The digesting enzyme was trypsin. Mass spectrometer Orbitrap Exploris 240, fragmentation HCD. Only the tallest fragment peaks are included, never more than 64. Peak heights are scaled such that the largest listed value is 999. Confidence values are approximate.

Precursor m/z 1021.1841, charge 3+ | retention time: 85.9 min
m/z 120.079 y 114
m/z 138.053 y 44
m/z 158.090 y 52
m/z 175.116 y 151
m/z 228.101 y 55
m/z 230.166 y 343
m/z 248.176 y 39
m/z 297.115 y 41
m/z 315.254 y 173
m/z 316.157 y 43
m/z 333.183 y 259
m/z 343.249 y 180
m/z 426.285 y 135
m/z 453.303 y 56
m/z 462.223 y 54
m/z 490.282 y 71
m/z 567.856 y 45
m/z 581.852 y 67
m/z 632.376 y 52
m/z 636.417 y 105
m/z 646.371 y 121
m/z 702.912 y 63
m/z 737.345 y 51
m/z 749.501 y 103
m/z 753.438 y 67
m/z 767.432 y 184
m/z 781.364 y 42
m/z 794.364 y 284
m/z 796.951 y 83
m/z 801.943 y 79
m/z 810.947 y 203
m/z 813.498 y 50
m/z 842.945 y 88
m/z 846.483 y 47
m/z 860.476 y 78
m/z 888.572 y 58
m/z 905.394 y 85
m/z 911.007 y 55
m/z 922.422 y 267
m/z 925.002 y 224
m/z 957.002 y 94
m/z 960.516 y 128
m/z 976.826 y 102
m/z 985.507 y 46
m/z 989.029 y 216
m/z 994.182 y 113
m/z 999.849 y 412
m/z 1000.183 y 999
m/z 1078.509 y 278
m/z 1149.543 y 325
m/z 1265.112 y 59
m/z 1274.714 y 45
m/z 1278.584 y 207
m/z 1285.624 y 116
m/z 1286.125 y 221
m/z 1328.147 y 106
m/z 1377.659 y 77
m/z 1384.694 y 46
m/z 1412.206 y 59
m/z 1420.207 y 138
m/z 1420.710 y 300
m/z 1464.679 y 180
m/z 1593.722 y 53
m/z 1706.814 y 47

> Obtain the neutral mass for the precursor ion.
Using (m/z − 1.00728) × 3, the mass is 3060.530 Da.

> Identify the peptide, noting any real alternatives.
[+229.1629]-LM[+15.9949]PLLRQEELESVEAGVQGGAFEGTR
Confidence: very high, 99%

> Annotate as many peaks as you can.
1000.183 [precursor-CH4SO+++ M+1] | 999.849 [precursor-CH4SO+++] | 230.166 [tag ion] | 1149.543 [y12] | 794.364 [y8] | 1078.509 [y11] | 922.422 [y9] | 333.183 [y3] | 1278.584 [y13] | 343.249 [b1] | 1464.679 [y15] | 315.254 [a1] | 175.116 [y1] | 426.285 [b2-CH4SO] | 120.079 [F immonium] | 636.417 [b4-CH4SO] | 749.501 [b5-CH4SO] | 957.002 [b14++] | 842.945 [b12++] | 905.394 [y9-NH3] | 1377.659 [y14] | 490.282 [b2] | 462.223 [y4] | 1593.722 [y16] | 158.090 [y1-NH3] | 737.345 [y7] | 813.498 [b5] | 1706.814 [y17] | 1384.694 [b24-H2O++] | 316.157 [y3-NH3]

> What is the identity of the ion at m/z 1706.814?
The m/z 1706.814 peak is y17, meaning the last 17 residues (LESVEAGVQGGAFEGTR), charge 1+.

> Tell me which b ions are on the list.
b1, b2, b5, b12 and b14.

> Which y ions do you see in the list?
y1, y3, y4, y7, y8, y9, y11, y12, y13, y14, y15, y16 and y17.